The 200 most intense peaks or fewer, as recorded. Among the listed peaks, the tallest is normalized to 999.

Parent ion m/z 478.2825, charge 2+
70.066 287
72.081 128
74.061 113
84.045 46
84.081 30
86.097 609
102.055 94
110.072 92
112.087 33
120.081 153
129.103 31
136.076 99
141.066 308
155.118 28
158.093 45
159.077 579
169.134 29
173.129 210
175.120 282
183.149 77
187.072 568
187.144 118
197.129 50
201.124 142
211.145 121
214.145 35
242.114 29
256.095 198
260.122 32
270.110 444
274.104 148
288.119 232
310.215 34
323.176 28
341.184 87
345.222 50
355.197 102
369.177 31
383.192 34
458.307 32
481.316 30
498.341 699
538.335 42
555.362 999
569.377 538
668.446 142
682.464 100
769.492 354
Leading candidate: DATLPLVAR
Reliability: high, 99%
Competing matches: -
Elemental formula: C42H74N12O13; Theoretical neutral mass: 954.5498 Da; Explained intensity: 60%; Bond coverage: 6 of 8; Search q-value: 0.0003; Precursor neutral mass: 954.550 Da
Peak identities: 70.066 Imm-P; 72.081 Imm-V; 74.061 Imm-T; 86.097 Imm-L/I; 112.087 Imm-R-NH3; 158.093 y1-NH3; 159.077 a2; 175.120 y1; 183.149 internal LP-CO; 187.072 b2; 211.145 internal LP; 260.122 a3; 270.110 b3-H2O; 288.119 b3; 310.215 internal PLV; 345.222 y3; 383.192 b4-H2O; 458.307 y4; 538.335 y5-NH3; 555.362 y5; 668.446 y6; 769.492 y7
Likely interfering peptide: GESLAPLLR [z=2] - 274.104 b3; 498.341 y4; 569.377 y5; 682.464 y6

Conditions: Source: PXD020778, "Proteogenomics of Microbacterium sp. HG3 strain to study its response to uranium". The sample derives from Microbacterium sp. Sample conditions: strain: HG3. Protein digestion was performed with trypsin. Acquisition instrument: Q Exactive HF.